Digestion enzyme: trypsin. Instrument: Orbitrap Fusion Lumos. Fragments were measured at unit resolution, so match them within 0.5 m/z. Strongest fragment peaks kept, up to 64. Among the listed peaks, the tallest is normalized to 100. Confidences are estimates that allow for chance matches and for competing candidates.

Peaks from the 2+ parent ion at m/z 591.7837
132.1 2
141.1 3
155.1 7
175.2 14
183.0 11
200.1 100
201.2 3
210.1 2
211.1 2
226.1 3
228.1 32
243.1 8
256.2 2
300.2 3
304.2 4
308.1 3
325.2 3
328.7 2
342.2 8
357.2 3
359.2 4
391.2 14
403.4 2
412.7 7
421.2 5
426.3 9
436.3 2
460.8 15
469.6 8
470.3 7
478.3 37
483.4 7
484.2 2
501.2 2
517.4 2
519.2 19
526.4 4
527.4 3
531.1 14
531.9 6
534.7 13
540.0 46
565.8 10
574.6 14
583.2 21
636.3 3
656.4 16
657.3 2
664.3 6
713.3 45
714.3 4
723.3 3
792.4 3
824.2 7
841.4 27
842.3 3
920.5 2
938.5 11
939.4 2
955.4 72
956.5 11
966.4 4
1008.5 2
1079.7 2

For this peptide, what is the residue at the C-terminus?
R = arginine.

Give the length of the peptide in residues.
It has 10 residues.

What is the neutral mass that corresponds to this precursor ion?
From (m/z − 1.00728) × 2 we get 1181.553 Da.

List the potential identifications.
NINQGHQSER
Reliability: very high, 99%

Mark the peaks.
200.1 a(2); 955.4 y(8); 713.3 y(6); 478.3 y(8)^2; 228.1 b(2); 841.4 y(7); 519.2 y(4); 656.4 y(5); 391.2 y(3); 175.2 y(1); 534.7 y(9)^2; 956.5 y(8)+i; 938.5 y(8)-NH3; 342.2 b(3); 470.3 b(4); 664.3 b(6); 421.2 y(7)^2; 304.2 y(2); 714.3 y(6)+i; 842.3 y(7)+i; 636.3 a(6); 325.2 b(3)-NH3; 792.4 b(7); 357.2 y(6)^2; 211.1 b(2)-NH3; 501.2 y(4)-H2O; 1008.5 b(9); 939.4 y(8)-NH3+i; 657.3 y(5)+i; 210.1 b(2)-H2O

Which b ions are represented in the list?
b2, b3, b4, b6, b7 and b9.

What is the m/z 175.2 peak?
m/z 175.2 is due to y(1), that is, the last residue (R), charge 1+.

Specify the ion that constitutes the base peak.
The m/z 200.1 peak is a(2), meaning the first 2 residues (NI), charge 1+, minus CO.

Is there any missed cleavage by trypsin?
There are none.